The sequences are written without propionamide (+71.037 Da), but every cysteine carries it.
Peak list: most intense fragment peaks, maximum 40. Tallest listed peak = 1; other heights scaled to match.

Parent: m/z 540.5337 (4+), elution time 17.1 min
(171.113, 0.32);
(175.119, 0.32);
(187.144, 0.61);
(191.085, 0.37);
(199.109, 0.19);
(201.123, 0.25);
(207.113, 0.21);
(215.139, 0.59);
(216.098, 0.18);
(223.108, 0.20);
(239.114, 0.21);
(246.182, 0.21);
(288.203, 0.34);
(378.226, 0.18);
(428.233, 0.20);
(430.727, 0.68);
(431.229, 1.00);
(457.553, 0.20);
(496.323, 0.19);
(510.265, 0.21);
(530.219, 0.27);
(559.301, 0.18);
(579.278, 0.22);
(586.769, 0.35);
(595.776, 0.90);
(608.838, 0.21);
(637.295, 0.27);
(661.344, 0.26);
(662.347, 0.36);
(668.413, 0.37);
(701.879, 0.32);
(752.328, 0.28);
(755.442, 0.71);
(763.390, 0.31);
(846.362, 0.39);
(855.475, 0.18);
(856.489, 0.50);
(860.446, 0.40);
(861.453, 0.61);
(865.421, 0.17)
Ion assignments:
mz,ion
595.776,b11²⁺
755.442,y7
187.144,a2
215.139,b2
856.489,y8
668.413,y6
586.769,b11-H2O²⁺
661.344,b6
246.182,y2
496.323,y4
378.226,y7²⁺
Likeliest peptide: LTAHHTPTSEDLTSATHIVK
Estimated probability: 90%
PTMs: none; Elemental formula: C93H151N27O32; Theoretical neutral mass: 2158.1018 Da; Precursor mass error: +1.8 ppm; Share of listed intensity explained: 35%; Termini: one end was not made by the enzyme

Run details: The peptides result from digestion with trypsin. Run on Orbitrap Exploris 240, fragmented with HCD.